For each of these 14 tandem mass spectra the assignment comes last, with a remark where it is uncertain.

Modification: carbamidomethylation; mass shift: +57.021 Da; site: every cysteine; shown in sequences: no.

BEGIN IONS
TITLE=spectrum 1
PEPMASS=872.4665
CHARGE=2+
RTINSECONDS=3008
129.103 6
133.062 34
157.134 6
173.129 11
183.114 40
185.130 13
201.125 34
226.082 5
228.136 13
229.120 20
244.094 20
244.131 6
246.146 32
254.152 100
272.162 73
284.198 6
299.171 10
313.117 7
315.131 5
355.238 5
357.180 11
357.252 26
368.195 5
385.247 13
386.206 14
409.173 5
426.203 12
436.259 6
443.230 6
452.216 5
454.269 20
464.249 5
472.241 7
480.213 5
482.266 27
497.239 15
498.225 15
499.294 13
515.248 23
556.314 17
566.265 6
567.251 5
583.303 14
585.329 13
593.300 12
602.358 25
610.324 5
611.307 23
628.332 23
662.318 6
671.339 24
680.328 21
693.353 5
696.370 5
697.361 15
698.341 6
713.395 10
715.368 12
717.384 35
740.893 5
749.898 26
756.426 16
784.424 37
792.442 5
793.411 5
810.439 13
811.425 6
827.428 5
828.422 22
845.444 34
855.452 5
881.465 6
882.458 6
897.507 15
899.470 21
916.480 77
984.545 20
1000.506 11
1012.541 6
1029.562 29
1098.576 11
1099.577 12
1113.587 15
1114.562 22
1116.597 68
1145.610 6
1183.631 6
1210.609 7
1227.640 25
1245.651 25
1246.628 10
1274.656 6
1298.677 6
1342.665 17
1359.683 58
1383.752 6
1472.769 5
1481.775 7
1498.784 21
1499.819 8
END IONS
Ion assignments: y1 +N 133.062 | y2 +L 246.146 | y5 +KLD 602.358 | y6 +D 717.384 | y7 +Q 845.444 | y8 +A 916.480 | y9 +L 1029.562 | y10 +S 1116.597 | y11 +E 1245.651 | y12 +N 1359.683 | y13 +L 1472.769 | b2 +LS 201.125 | b3 +A 272.162 | b4 +L 385.247 | b5 +N 499.294 | b6 +E 628.332 | b7 +S 715.368 | b13 1383.752 | b14 +D 1498.784 | b14++ 749.898 | y2-H2O 228.136 | y2-NH3 229.120 | y5-NH3 585.329 | y7-H2O 827.428 | y7-NH3 828.422 | y9-NH3 1012.541 | y10-H2O 1098.576 | y10-NH3 1099.577 | y11-H2O 1227.640 | y12-NH3 1342.665 | y12-H2O++ 671.339 | b2-H2O 183.114 | b3-H2O 254.152 | b5-NH3 482.266 | b6-H2O 610.324 | b6-NH3 611.307 | b7-H2O 697.361 | b7-NH3 698.341 | b8-H2O 810.439 | b8-NH3 811.425 | b9-NH3 882.458 | b14-H2O++ 740.893 | a2 173.129 | a4 357.252 | int(AL-CO) 157.134 | int(AL) 185.130 | int(NE-H2O) 226.082 | int(NE) 244.094 | int(DK) 244.131 | int(ALN) 299.171 | int(AQD) 315.131 | int(LNE) 357.180 | int(SALN) 386.206 | int(AQDK) 443.230 | int(DKLD) 472.241
Peptide call: LSALNESLAQDKLDLN
Chance of being right: 0.99
Formula: C74H126N20O28
Mass error: +7.7 ppm
Precursor neutral mass: 1742.918 Da

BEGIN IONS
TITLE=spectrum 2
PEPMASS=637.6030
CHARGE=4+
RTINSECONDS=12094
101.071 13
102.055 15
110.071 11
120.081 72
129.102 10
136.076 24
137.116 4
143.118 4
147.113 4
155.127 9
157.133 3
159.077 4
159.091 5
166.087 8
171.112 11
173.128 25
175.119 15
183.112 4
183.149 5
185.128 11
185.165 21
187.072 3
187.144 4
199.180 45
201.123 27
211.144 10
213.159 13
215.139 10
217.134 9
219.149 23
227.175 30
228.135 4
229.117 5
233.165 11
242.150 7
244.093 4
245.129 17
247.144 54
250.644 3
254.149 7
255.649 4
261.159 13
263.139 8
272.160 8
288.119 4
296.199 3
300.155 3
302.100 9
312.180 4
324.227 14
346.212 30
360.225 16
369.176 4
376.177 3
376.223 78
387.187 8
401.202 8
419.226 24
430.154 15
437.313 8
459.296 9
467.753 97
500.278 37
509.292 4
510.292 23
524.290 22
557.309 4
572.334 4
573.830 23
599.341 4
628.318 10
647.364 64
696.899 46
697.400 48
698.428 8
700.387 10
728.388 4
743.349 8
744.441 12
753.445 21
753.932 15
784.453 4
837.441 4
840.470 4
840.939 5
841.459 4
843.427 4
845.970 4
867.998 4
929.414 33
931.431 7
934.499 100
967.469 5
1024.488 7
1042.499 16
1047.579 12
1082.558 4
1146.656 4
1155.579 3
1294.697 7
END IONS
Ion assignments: y1 +R 175.119 | y2 +H 312.180 | y4 +FI 572.334 | y5 +Q 700.387 | y6 +H 837.441 | y6++ 419.226 | y7 +P 934.499 | y7++ 467.753 | y8 +I 1047.579 | y8++ 524.290 | y9 +V 1146.656 | y9++ 573.830 | y10++ +F 647.364 | y11++ +V 696.899 | y12++ +L 753.445 | b2 +LS 201.123 | b4 +EA 401.202 | b5 +V 500.278 | b6 +Q 628.318 | b7 +D 743.349 | b9 +AD 929.414 | b10 +L 1042.499 | b11 +L 1155.579 | b2-H2O 183.112 | b10-H2O 1024.488 | a2 173.128 | int(AV-CO) 143.118 | int(DA-CO) 159.077 | int(AV) 171.112 | int(IP-CO) 183.149 | int(LV-CO) 185.165 | int(DA) 187.072 | int(LL-CO) 199.180 | int(IP) 211.144 | int(LV) 213.159 | int(VF-CO) 219.149 | int(LL) 227.175 | int(VQ) 228.135 | int(DL) 229.117 | int(FI-CO) 233.165 | int(QD) 244.093 | int(VF) 247.144 | int(FI) 261.159 | int(SEA) 288.119 | int(EAV) 300.155 | int(DAD) 302.100 | int(VFV) 346.212 | int(LVF) 360.225 | int(SEAV) 387.187 | int(QDAD) 430.154 | int(LVFV) 459.296 | imm. Q 101.071 | imm. E 102.055 | imm. H 110.071 | imm. F 120.081 | y11++ iso1 697.400
Peptide call: LSEAVQDADLLVFVIPHQFIHR
Chance of being right: 0.95
Formula: C118H183N31O32
Mass error: +7.2 ppm
Precursor neutral mass: 2546.383 Da

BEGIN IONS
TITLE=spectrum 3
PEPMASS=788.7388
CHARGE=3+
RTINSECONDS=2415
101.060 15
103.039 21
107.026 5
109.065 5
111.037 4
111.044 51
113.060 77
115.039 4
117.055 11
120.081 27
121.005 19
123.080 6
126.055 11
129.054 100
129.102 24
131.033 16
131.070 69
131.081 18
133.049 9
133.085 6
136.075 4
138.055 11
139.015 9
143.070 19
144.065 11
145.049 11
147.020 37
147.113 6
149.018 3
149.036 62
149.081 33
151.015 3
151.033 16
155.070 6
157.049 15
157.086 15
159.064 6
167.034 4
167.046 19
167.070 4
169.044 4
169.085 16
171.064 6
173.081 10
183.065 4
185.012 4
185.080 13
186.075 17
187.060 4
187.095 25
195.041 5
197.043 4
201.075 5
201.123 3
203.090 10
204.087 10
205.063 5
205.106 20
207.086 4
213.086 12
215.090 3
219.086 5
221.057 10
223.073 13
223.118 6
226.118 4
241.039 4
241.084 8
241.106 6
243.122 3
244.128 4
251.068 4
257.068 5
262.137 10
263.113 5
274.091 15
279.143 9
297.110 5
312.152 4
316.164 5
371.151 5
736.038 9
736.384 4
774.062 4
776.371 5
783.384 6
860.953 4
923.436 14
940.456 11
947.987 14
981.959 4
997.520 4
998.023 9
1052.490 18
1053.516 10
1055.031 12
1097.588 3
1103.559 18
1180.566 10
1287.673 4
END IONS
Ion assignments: y1 +K 147.113 | y2 +D 262.137 | y7 776.371 | y8 +F 923.436 | y9 +E 1052.490 | y10 +K 1180.566 | y15++ 860.953 | y17++ +SS 947.987 | y18++ +V 997.520 | y19++ +D 1055.031 | y20++ +P 1103.559 | y20+++ 736.038 | b4 371.151 | y1-H2O 129.102 | y2-H2O 244.128 | b11-H2O 1053.516 | a2 131.081 | imm. F 120.081 | y18++ iso1 998.023
Peptide call: GTPDVSSALDKLKEFGNTLEDK
Chance of being right: 0.90
Formula: C102H166N26O38
Mass error: +3.8 ppm
Precursor neutral mass: 2363.195 Da

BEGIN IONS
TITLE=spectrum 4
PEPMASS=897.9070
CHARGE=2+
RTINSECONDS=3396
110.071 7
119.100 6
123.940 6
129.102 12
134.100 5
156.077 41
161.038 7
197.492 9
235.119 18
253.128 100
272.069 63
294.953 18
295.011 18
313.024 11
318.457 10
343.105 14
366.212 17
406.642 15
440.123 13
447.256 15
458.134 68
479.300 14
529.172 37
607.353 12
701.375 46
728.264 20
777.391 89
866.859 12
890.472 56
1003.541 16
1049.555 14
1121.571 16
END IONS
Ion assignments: y1 +H 156.077 | y2 +P 253.128 | y3 +L 366.212 | y4 +L 479.300 | y5 +Q 607.353 | y9 1121.571 | y2-H2O 235.119 | b2-NH3 272.069 | b3-NH3 343.105 | b4-NH3 458.134 | b5-NH3 529.172 | b7-NH3 728.264 | imm. H 110.071
Peptide call: CQADAQAQ[Deamidated]QWQLLPH
Chance of being right: 0.45
Close rivals: CQADAQAQQ[Deamidated]WQLLPH (confidence 0.30); CQADAQ[Deamidated]AQQWQLLPH (confidence 0.05)
Precursor neutral mass: 1793.799 Da

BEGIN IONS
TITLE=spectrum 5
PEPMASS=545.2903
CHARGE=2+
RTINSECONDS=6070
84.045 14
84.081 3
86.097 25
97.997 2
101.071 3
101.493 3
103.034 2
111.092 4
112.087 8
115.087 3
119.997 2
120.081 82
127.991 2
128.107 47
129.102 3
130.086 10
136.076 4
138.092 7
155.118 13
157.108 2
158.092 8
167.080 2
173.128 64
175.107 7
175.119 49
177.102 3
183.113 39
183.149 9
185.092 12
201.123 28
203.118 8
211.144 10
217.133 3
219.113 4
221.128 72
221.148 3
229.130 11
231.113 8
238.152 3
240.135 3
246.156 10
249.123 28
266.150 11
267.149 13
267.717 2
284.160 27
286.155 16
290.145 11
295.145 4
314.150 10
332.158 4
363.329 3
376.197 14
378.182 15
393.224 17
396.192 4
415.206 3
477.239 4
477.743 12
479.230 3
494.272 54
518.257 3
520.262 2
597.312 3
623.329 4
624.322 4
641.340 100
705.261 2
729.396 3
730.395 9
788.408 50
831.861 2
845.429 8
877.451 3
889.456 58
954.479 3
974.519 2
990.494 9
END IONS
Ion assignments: y1 +R 175.119 | y2 +A 246.156 | y3 +F 393.224 | y4 +T 494.272 | y5 +F 641.340 | y6 +F 788.408 | y7 +T 889.456 | b2 +VT 201.123 | y1-H2O 157.108 | y1-NH3 158.092 | y2-NH3 229.130 | y3-NH3 376.197 | y5-H2O 623.329 | b2-H2O 183.113 | b3-H2O 284.160 | a2 173.128 | int(FA) 219.113 | int(TF-CO) 221.128 | int(TF-H2O) 231.113 | int(TF) 249.123 | int(FF-CO) 267.149 | int(FF) 295.145 | int(TFF-H2O) 378.182 | int(TFF) 396.192 | imm. R-NH3 112.087 | imm. F 120.081
Peptide call: VTTFFTFAR
Chance of being right: 0.99
Formula: C53H76N12O13
Mass error: +0.5 ppm
Precursor neutral mass: 1088.566 Da

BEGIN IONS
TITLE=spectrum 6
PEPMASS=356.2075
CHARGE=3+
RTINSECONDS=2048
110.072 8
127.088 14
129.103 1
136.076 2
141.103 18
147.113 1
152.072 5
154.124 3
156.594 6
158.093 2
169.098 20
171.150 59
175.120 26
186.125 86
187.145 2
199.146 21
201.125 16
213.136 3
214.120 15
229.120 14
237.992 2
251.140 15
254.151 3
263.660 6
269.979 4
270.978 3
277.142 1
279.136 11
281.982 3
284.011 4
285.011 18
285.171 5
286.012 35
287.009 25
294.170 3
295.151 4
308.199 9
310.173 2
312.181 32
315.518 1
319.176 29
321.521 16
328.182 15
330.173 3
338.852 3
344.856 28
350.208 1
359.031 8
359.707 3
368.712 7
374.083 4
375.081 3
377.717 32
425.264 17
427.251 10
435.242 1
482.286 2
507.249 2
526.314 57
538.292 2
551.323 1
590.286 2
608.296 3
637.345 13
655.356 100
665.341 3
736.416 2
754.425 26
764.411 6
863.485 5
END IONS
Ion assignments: y1 +R 175.120 | y2 +H 312.181 | y2++ 156.594 | y3 +L 425.264 | y3++ 213.136 | y4 +T 526.314 | y4++ 263.660 | y5 +E 655.356 | y5++ 328.182 | y6 +V 754.425 | y6++ 377.717 | y7++ +V 427.251 | y7+++ 285.171 | b2 +NV 214.120 | y1-NH3 158.093 | y2-H2O 294.170 | y2-NH3 295.151 | y5-H2O 637.345 | y5-H2O++ 319.176 | y6-H2O 736.416 | y6-H2O++ 368.712 | a2 186.125 | p-H2O+++ 350.208 | int(VV-CO) 171.150 | int(VV) 199.146 | int(VE-CO) 201.125 | int(VE) 229.120 | imm. H 110.072
Peptide call: NVVVETLHR
Chance of being right: 0.99
Formula: C46H79N15O14
Mass error: +7.1 ppm
Precursor neutral mass: 1065.601 Da

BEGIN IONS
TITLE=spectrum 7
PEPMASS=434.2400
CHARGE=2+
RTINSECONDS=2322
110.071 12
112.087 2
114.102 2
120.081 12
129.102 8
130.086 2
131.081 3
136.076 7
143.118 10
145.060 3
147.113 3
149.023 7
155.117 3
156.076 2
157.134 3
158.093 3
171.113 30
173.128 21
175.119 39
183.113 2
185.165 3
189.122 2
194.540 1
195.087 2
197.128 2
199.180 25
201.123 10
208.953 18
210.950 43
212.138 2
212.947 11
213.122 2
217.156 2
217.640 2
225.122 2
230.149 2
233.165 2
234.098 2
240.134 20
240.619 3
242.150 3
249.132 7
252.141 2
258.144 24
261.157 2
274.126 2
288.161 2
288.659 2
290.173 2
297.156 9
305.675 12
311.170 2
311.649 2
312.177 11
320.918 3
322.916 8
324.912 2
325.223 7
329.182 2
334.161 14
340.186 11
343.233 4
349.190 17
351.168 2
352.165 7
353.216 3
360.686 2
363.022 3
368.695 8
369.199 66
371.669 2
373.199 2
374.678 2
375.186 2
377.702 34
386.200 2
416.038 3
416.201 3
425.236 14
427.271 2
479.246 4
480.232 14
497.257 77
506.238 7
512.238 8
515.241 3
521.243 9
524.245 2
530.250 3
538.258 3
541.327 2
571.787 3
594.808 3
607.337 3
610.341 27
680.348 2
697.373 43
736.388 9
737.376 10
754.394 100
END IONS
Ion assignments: y1 +R 175.119 | y2 +H 312.177 | y3 +G 369.199 | y4 +Q 497.257 | y4++ 249.132 | y5 +L 610.341 | y5++ 305.675 | y6 +S 697.373 | y6++ 349.190 | y7 +G 754.394 | y7++ 377.702 | b2 +LG 171.113 | b3 +S 258.144 | y1-NH3 158.093 | y4-H2O 479.246 | y4-NH3 480.232 | y4-NH3++ 240.619 | y6-NH3 680.348 | y6-H2O++ 340.186 | y7-H2O 736.388 | y7-H2O++ 368.695 | b3-H2O 240.134 | b4-H2O 353.216 | a2 143.118 | a3 230.149 | p-H2O++ 425.236 | int(GS) 145.060 | int(SL-CO) 173.128 | int(SL-H2O) 183.113 | int(GH) 195.087 | int(SL) 201.123 | int(LQ) 242.150 | int(SLQ-H2O) 311.170 | int(SLQ) 329.182 | int(GSLQ) 386.200 | imm. H 110.071 | imm. R-NH3 112.087
Peptide call: LGSLQGHR
Chance of being right: 0.90
Formula: C36H62N14O11
Mass error: -7.8 ppm
Precursor neutral mass: 866.465 Da

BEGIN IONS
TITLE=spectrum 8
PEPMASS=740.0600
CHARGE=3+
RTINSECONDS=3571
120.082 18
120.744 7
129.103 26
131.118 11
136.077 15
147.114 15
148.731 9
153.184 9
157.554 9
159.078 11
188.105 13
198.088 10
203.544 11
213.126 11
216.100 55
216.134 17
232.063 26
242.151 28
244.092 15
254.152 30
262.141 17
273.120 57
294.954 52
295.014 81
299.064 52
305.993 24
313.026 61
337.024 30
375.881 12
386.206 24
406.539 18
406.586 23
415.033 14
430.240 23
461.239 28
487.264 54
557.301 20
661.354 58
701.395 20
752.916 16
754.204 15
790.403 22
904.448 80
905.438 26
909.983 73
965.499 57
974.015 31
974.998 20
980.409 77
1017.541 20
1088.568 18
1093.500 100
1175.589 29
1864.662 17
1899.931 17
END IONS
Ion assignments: y1 +K 147.114 | y2 +D 262.141 | y4 +AQ 461.239 | y6 +SL 661.354 | y7 +E 790.403 | y8 +N 904.448 | y9 +L 1017.541 | y10 +A 1088.568 | y11 +S 1175.589 | y17++ 909.983 | y18++ +Q 974.015 | b2 +AS 159.078 | y1-H2O 129.103 | y5-NH3 557.301 | y18-NH3++ 965.499 | b3-H2O 254.152 | int(SALN) 386.206
Peptide call: ASLQDSLSKLSALNESLAQDK
Chance of being right: 0.99
Formula: C93H160N26O36
Mass error: +4.2 ppm
Precursor neutral mass: 2217.158 Da

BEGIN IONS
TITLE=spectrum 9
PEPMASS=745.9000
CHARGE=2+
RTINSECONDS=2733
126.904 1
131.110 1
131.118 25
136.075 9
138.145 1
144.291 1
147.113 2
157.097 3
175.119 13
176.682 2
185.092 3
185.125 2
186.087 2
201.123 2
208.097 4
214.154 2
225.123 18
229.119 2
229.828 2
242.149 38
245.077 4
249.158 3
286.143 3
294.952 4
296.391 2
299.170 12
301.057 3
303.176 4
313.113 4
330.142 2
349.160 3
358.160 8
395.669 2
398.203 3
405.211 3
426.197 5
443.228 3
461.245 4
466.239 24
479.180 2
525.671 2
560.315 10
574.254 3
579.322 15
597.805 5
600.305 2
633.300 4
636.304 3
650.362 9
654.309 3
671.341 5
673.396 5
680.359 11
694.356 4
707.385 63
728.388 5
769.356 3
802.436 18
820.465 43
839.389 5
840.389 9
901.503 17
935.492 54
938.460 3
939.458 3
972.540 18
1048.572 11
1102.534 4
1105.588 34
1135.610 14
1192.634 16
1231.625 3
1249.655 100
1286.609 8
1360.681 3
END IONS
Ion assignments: y1 +R 175.119 | y2 +Q 303.176 | y3 +Y 466.239 | y4 +I 579.322 | y5 +A 650.362 | y6 +G 707.385 | y7 +L 820.465 | y8 +D 935.492 | y9 +L 1048.572 | y10 +G 1105.588 | y11 +S 1192.634 | y12 +G 1249.655 | b2 +LQ 242.149 | b3 +G 299.170 | b5 +SG 443.228 | b7 +LD 671.341 | y12-H2O 1231.625 | y13-NH3 1360.681 | y13-H2O++ 680.359 | b2-NH3 225.123 | b5-NH3 426.197 | b7-NH3 654.309 | a2 214.154 | int(QG) 186.087 | int(LD-CO) 201.123 | int(LD) 229.119 | int(QGSG) 330.142 | int(IYQ) 405.211 | imm. Y 136.075
Peptide call: LQGSGLDLGAIYQR
Chance of being right: 0.99
Formula: C65H107N19O21
Mass error: -2.3 ppm
Precursor neutral mass: 1489.785 Da

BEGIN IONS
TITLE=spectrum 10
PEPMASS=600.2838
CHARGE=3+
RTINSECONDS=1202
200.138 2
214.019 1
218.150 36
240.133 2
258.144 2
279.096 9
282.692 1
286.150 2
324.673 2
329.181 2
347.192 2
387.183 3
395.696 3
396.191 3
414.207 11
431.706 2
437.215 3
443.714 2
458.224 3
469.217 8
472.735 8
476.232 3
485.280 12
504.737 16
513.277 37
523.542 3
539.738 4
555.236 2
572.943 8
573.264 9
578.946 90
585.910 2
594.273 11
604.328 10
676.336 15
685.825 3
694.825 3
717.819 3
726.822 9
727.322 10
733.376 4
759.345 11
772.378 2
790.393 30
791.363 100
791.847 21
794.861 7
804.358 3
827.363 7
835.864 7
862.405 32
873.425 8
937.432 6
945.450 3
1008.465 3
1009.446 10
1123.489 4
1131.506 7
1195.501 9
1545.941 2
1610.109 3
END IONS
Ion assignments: y2 +AK 218.150 | y3 +E 347.192 | y4 +E 476.232 | y5 +K 604.328 | y6 +E 733.376 | y7 +G 790.393 | y7++ 395.696 | y8 +M[Oxidation] 937.432 | y8++ 469.217 | y9 +A 1008.465 | y9++ 504.737 | y10 +D 1123.489 | b2 +RE 286.150 | b3 +Q 414.207 | b4 +V 513.277 | b5 +Y 676.336 | b6 +D 791.363 | b6++ 396.191 | b7 +A 862.405 | b7++ 431.706 | b8 +M[Oxidation] 1009.446 | b10 +GE 1195.501 | b12++ +KE 726.822 | y2-H2O 200.138 | y3-H2O 329.181 | y4-H2O 458.224 | y7-H2O 772.378 | y8-CH4SO 873.425 | y8-CH4SO++ 437.215 | y9-CH4SO++ 472.735 | b6-H2O++ 387.183 | b10-CH4SO 1131.506 | b12-H2O++ 717.819 | a4 485.280 | p-CH4SO+++ 578.946 | p-H2O+++ 594.273 | int(EK-H2O) 240.133 | int(EK) 258.144 | int(YD) 279.096 | b12++ iso1 727.322
Peptide call: REQVYDAM[Oxidation]GEKEEAK
Chance of being right: 0.99
Formula: C74H119N21O29S
Mass error: +5.1 ppm
Precursor neutral mass: 1797.830 Da

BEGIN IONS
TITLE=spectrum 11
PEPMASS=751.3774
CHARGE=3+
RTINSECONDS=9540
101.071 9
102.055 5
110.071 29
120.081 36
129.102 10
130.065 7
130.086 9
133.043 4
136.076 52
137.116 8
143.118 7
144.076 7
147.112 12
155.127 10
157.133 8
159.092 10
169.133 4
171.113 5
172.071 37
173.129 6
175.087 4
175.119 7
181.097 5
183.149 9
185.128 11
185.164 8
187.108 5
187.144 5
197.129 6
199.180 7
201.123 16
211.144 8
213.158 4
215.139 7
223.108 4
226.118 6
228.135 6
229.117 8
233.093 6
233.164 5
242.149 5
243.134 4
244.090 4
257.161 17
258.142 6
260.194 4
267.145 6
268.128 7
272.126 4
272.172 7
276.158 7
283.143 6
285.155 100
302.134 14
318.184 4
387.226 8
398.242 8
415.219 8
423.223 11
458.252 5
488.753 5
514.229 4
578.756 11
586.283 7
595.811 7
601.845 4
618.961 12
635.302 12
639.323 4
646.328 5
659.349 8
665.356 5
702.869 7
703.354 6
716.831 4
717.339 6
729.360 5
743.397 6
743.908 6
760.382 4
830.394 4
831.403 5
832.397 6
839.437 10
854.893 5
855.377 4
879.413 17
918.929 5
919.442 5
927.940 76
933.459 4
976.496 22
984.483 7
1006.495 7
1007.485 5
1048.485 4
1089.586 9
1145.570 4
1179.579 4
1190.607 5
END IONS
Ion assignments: y1 +K 147.112 | y2 +E 276.158 | y3 +F 423.223 | y4 +Y 586.283 | y14++ 879.413 | y15++ +P 927.940 | y16++ +L 984.483 | b2 +NG 172.071 | b3 +L 285.155 | b4 +L 398.242 | y1-H2O 129.102 | y1-NH3 130.086 | y2-H2O 258.142 | y15-H2O++ 918.929 | b3-H2O 267.145 | b3-NH3 268.128 | a2 144.076 | a3 257.161 | int(GL-CO) 143.118 | int(GL) 171.113 | int(LP-CO) 183.149 | int(LT-CO) 187.144 | int(LT-H2O) 197.129 | int(LP) 211.144 | int(LT) 215.139 | int(EL) 243.134 | imm. E 102.055 | imm. H 110.071 | imm. F 120.081 | imm. C(cam) 133.043 | imm. Y 136.076
Peptide call: NGLLPPYASCHLTELYFEK
Chance of being right: 0.90
Formula: C104H154N24O30S
Mass error: +5.3 ppm
Precursor neutral mass: 2251.110 Da

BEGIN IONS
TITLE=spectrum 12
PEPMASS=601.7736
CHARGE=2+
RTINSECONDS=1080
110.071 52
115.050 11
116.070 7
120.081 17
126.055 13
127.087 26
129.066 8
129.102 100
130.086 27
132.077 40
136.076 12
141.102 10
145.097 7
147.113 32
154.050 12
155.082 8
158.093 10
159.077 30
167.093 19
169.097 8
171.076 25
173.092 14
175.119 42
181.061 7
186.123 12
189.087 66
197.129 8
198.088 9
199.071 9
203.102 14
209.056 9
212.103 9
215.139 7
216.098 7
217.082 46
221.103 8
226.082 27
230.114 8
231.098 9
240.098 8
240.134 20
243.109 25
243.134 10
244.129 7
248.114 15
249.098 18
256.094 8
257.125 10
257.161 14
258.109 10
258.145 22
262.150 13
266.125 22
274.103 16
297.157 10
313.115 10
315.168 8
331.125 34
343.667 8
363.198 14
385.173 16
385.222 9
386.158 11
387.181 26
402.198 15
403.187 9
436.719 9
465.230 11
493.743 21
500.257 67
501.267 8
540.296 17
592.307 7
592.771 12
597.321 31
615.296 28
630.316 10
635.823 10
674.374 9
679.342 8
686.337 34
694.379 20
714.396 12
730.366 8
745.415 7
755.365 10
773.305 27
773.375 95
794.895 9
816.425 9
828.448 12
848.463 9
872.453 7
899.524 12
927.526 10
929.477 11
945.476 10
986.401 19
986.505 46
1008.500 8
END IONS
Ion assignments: y1 +R 175.119 | y2 +S 262.150 | y3 +T 363.198 | y4 +H 500.257 | y6++ +AN[Deamidated] 343.667 | y7++ +S 387.181 | y8++ +V 436.719 | y9++ +G 465.230 | b2 +SE 217.082 | b3 +G 274.103 | b4 +G 331.125 | y1-NH3 158.093 | b2-H2O 199.071 | b3-H2O 256.094 | b4-H2O 313.115 | a2 189.087 | p-H2O++ 592.771 | int(VSA-H2O) 240.134 | int(GVS) 244.129 | int(VSA) 258.145 | int(GVSA) 315.168 | imm. H 110.071
Peptide call: SEGGVSAN[Deamidated]HTSR
Chance of being right: 0.99
Formula: C46H75N17O21
Mass error: +0.3 ppm
Precursor neutral mass: 1201.533 Da

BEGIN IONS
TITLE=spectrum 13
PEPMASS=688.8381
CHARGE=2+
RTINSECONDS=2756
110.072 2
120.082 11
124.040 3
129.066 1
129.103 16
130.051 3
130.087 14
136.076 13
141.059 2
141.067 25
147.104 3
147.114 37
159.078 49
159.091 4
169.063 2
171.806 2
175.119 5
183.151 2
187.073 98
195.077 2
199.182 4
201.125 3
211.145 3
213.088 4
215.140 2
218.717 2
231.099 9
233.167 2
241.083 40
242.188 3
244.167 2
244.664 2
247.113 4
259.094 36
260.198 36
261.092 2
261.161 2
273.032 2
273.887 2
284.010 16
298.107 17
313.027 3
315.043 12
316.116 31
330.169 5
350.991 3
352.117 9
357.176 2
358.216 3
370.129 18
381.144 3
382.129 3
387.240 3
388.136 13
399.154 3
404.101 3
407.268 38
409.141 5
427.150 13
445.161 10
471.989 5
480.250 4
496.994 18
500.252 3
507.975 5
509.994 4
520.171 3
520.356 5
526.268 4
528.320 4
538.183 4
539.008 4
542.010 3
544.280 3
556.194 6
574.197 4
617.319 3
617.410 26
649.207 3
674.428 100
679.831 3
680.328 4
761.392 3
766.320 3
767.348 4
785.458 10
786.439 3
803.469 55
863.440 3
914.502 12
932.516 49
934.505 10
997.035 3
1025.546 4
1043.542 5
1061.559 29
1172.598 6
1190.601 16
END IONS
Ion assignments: y1 +K 147.114 | y2 +L 260.198 | y3 +F 407.268 | y4 +L 520.356 | y5 +P 617.410 | y6 +G 674.428 | y7 +E 803.469 | y8 +E 932.516 | y9 +E 1061.559 | y10 +E 1190.601 | b2 +GE 187.073 | b3 +E 316.116 | b4 +E 445.161 | b5 +E 574.197 | y1-H2O 129.103 | y1-NH3 130.087 | y2-H2O 242.188 | y7-H2O 785.458 | y7-NH3 786.439 | y8-H2O 914.502 | y9-H2O 1043.542 | y10-H2O 1172.598 | b2-H2O 169.063 | b3-H2O 298.107 | b4-H2O 427.150 | b5-H2O 556.194 | a2 159.078 | p-H2O++ 679.831 | p-NH3++ 680.328 | int(PL-CO) 183.151 | int(PL) 211.145 | int(EE-CO) 231.099 | int(LF-CO) 233.167 | int(EE-H2O) 241.083 | int(EE) 259.094 | int(LF) 261.161 | int(PLF) 358.216 | int(EEE-H2O) 370.129 | int(EEE) 388.136 | imm. F 120.082
Peptide call: GEEEEEGPLFLK
Chance of being right: 0.99
Formula: C61H93N13O23
Mass error: +7.9 ppm
Precursor neutral mass: 1375.662 Da

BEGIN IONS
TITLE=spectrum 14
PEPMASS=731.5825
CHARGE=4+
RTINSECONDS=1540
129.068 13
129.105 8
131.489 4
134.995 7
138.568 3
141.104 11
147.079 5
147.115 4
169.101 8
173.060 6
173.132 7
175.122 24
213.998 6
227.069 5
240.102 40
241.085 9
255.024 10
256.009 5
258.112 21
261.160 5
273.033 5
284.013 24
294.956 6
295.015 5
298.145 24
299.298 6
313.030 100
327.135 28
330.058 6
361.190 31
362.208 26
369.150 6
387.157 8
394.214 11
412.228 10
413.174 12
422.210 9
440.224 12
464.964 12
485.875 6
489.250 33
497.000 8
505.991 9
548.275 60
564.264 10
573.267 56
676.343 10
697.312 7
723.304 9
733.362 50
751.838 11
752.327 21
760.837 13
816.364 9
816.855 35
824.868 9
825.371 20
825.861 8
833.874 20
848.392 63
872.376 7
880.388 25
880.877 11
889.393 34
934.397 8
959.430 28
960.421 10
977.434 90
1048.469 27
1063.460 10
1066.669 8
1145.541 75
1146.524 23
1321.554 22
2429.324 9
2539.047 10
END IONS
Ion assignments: y1 +K 147.115 | y2 +N 261.160 | y3 +T 362.208 | y5 +GE 548.275 | y6 +Q 676.343 | y7 +G 733.362 | y8 +D 848.392 | y9 +E 977.434 | y10 +A 1048.469 | y11 +P 1145.541 | y11++ 573.267 | y1-H2O 129.105 | y9-H2O 959.430 | y11-H2O++ 564.264 | int(PAE) 298.145 | int(EEQ) 387.157 | int(PAED) 413.174
Peptide call: EVFEKEQSICAAEEQPAEDGQGETNK
Chance of being right: 0.90
Formula: C120H187N33O50S
Mass error: +6.3 ppm
Precursor neutral mass: 2922.301 Da

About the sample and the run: The origin of the sample is Homo sapiens. The peptide ions were fragmented by HCD.